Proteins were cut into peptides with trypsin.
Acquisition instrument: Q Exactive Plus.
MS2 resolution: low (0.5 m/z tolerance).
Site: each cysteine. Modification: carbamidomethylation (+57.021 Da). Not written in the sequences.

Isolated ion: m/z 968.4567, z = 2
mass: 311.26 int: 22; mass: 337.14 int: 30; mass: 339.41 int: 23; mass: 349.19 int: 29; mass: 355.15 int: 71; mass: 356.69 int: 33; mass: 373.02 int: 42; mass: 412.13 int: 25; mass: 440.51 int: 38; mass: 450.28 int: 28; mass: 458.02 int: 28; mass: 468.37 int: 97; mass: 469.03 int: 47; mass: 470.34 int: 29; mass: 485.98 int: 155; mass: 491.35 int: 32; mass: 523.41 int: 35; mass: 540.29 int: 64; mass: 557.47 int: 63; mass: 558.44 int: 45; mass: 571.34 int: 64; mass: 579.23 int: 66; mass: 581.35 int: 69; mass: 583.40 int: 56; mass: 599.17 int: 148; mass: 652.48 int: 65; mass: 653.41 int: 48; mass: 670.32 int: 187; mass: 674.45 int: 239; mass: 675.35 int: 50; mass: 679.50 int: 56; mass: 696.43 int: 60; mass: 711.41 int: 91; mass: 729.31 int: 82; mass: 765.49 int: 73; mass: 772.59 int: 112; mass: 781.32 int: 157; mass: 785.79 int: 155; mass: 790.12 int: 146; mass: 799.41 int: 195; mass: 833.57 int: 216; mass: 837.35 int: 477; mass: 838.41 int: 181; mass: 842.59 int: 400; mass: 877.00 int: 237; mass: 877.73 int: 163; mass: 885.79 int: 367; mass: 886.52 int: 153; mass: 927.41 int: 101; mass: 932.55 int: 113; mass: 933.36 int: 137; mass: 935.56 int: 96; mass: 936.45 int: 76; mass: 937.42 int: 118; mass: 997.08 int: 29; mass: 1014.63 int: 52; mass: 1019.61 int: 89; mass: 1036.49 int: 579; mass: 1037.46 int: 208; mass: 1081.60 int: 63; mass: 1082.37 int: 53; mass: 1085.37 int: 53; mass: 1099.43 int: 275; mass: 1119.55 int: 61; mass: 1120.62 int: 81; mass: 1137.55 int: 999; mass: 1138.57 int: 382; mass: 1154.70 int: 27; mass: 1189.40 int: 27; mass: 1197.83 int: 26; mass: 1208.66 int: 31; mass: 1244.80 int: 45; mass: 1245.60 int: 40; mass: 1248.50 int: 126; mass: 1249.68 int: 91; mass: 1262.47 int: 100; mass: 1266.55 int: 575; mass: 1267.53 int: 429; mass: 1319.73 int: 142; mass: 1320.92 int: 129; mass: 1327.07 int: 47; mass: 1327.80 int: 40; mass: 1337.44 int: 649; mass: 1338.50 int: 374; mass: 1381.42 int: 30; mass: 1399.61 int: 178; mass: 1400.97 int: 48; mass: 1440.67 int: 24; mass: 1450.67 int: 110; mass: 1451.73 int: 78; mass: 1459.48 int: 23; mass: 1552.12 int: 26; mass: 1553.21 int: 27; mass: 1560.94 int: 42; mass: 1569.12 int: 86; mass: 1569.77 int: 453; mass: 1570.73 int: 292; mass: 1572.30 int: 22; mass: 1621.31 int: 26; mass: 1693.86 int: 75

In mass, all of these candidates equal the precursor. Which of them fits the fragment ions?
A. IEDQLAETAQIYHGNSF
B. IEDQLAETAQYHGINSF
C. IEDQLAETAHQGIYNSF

B fits best.

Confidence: very high
Fragment assignments:
349.19: y3-H2O
571.34: a5
581.35: b5-H2O
599.17: b5
670.32: b6
674.45: y6
675.35: y6+i
781.32: b7-H2O
790.12: y14^2
799.41: b7
837.35: y7
838.41: y7+i
842.59: b15^2
885.79: b16^2
1036.49: y9
1037.46: y9+i
1081.60: b10-H2O
1099.43: b10
1119.55: y10-H2O
1137.55: y10
1138.57: y10+i
1248.50: y11-H2O
1249.68: y11-H2O+i
1262.47: b11
1266.55: y11
1267.53: y11+i
1337.44: y12
1338.50: y12+i
1399.61: b12
1450.67: y13
1451.73: y13+i
1569.77: b14
1570.73: b14+i
1693.86: y15